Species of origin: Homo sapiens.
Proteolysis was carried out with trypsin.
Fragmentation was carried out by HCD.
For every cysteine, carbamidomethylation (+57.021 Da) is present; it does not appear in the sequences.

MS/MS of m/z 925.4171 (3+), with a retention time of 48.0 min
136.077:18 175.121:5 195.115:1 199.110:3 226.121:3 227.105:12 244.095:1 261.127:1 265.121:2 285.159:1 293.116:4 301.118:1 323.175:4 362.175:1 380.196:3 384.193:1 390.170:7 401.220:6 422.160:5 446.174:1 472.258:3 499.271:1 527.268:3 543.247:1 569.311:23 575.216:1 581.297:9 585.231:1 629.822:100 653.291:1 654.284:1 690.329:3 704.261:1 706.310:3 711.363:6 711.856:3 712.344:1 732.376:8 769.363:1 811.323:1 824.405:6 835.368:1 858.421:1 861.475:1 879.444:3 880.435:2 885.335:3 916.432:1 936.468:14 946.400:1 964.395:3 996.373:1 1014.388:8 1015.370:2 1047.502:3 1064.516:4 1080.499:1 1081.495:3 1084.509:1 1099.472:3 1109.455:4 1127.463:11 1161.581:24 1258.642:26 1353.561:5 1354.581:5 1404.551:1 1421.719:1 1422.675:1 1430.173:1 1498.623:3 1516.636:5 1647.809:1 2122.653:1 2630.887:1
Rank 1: YEEYGGGEELPEYPPQGFYPAPER 99%
Modifications: none; Precursor error: +4.0 ppm; Backbone bonds with an ion: 17 of 23; Organism: Homo sapiens; Neutral mass: 2773.229 Da; Residues the ladder does not order: Y1-E2, G5-E8, P11-E12, P22-E23
Peaks accounted for: 136.077 imm Y | 175.121 y1 | 195.115 internal-PP | 199.110 internal-PE-CO | 226.121 internal-PQ | 227.105 internal-PE | 244.095 internal-GGE | 261.127 internal-YP | 265.121 a2 | 285.159 y5²⁺ | 293.116 b2 | 301.118 internal-GGGE | 323.175 internal-PPQ | 380.196 internal-PPQG | 384.193 y3-NH3 | 390.170 internal-PEY | 401.220 y3 | 422.160 b3 | 472.258 y4 | 527.268 internal-PPQGF | 569.311 y5 | 581.297 y10²⁺ | 585.231 b4 | 629.822 y11²⁺ | 690.329 internal-PPQGFY | 711.363 y12²⁺ | 732.376 y6 | 824.405 y14²⁺ | 879.444 y7 | 885.335 b8 | 936.468 y8 | 996.373 b9-H2O | 1014.388 b9 | 1047.502 y9-NH3 | 1064.516 y9 | 1099.472 a10 | 1109.455 b10-H2O | 1127.463 b10 | 1161.581 y10 | 1258.642 y11 | 1353.561 b12 | 1421.719 y12 | 1498.623 b13-H2O | 1516.636 b13 | 1647.809 y14